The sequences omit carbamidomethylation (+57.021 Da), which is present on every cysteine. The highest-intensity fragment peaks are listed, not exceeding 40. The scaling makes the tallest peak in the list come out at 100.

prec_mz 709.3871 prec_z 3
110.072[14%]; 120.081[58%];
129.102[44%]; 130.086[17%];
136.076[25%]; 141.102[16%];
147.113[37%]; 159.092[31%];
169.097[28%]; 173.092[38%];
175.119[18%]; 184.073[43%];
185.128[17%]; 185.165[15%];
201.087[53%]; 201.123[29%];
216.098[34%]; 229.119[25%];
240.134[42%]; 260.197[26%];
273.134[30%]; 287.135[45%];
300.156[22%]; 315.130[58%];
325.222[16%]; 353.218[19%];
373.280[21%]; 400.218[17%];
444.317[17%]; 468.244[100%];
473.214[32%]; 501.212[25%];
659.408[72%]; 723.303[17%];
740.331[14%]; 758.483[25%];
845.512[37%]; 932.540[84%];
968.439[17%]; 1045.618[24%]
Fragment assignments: 147.113 = y1, 260.197 = y2, 373.280 = y3, 444.317 = y4, 659.408 = y6, 758.483 = y7, 845.512 = y8, 932.540 = y9, 1045.618 = y10, 201.087 = b2, 315.130 = b3, 501.212 = b4, 740.331 = b7, 968.439 = b9, 129.102 = y1-H2O, 130.086 = y1-NH3, 723.303 = b7-NH3, 173.092 = a2, 287.135 = a3, 473.214 = a4, 141.102 = int(PA-CO), 169.097 = int(PA), 185.128 = int(AI), 201.123 = int(LS), 216.098 = int(SQ), 229.119 = int(ID), 240.134 = int(PAA), 300.156 = int(AID), 353.218 = int(PAAI), 400.218 = int(SQAL), 468.244 = int(PAAID), 159.092 = imm W
Peptide candidates:
1. AENWPAAIDILSSVSQALLK [firm, 99%]
Modified residues: none | Bond coverage: 14 of 19 | Organism: Neurospora crassa | Residues whose order the peaks leave open: A1-E2, P5-A7, I8-D9, S15-Q16

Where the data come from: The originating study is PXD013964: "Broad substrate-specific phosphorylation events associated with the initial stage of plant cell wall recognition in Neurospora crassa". This sample is of Neurospora crassa origin. Sample conditions: strain: FGSC 2489; genotype: wild type; medium: Vogel's salts, pre-grown on 2% sucrose; treatment: glucomannodextrins; dose: 2 mM; time: 2 minute. For digestion, trypsin was used. The spectra were recorded on Q Exactive.